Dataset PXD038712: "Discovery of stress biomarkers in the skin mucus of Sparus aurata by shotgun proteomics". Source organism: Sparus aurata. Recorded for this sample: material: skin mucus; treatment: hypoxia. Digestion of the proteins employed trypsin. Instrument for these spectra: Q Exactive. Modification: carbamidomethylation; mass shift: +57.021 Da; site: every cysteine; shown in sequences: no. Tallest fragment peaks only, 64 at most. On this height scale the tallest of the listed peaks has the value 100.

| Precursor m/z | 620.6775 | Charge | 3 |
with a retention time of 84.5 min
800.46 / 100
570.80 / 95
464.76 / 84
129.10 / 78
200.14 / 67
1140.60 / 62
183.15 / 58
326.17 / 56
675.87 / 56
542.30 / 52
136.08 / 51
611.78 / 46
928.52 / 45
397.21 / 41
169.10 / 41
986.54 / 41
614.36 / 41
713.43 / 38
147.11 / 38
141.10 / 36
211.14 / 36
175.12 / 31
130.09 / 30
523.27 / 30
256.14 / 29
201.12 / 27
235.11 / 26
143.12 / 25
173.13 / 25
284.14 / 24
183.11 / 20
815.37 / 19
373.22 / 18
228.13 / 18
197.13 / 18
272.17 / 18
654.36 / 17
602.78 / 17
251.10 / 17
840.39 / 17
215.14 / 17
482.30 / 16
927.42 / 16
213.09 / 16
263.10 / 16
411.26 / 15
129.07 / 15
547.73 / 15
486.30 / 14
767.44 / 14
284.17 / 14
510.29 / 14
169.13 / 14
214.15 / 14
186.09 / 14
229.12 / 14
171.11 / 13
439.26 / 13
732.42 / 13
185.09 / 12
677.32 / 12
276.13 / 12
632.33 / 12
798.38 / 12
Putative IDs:
#1 APLDIPIPDPAKEEAKR | fairly confident, 90%
PTMs: none | Intensity explained: 31% | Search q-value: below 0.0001 | Observed mass: 1859.011 Da | Stretches of unproven order: A1-P2, L3-D4, P6-I7, P8-D9, P10-K12, E13-K16
Annotation: {"175.12": "y_1", "632.33": "y_5", "928.52": "y_8", "464.76": "y_8++", "1140.60": "y_10", "570.80": "y_10++", "675.87": "y_12++", "732.42": "y_13++", "169.10": "b_2", "397.21": "b_4", "510.29": "b_5", "141.10": "a_2", "482.30": "a_5", "326.17": "int. PLD"}